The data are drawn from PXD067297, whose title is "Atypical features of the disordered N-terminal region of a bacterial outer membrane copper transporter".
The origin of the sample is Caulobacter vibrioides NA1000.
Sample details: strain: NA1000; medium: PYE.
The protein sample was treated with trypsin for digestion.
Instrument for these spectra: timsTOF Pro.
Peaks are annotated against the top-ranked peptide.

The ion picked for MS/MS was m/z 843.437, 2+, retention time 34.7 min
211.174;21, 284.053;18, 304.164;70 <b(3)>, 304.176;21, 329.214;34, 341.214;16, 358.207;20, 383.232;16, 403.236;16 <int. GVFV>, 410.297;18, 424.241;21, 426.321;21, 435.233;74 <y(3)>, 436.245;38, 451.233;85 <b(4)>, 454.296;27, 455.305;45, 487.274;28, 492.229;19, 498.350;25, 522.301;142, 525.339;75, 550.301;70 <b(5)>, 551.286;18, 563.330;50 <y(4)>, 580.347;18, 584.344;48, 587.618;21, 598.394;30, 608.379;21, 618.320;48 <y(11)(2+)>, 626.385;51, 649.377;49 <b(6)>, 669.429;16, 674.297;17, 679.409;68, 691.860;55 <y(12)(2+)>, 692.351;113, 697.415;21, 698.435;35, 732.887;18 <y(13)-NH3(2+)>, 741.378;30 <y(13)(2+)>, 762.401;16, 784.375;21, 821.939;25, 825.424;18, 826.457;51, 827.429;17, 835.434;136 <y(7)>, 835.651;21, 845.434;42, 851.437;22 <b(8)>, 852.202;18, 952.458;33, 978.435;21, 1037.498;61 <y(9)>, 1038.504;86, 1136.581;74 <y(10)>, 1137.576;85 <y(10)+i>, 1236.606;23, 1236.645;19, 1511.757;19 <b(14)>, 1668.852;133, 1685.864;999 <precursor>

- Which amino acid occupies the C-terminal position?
  Arginine, symbol R.

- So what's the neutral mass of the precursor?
  A neutral mass of 1684.859 Da follows from (m/z − 1.00728) × 2.

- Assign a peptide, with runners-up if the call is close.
  FGVFVVSDGTNKPYR
Estimated confidence: almost certain
Other possibilities: n/a

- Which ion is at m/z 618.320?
  m/z 618.320 represents y(11)(2+), namely the last 11 residues (VVSDGTNKPYR), charge 2+.

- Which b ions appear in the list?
  b3, b4, b5, b6, b8 and b14.

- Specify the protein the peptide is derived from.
  NADH-quinone oxidoreductase subunit D (nuoD, Q9A6X4), residues 342 to 356.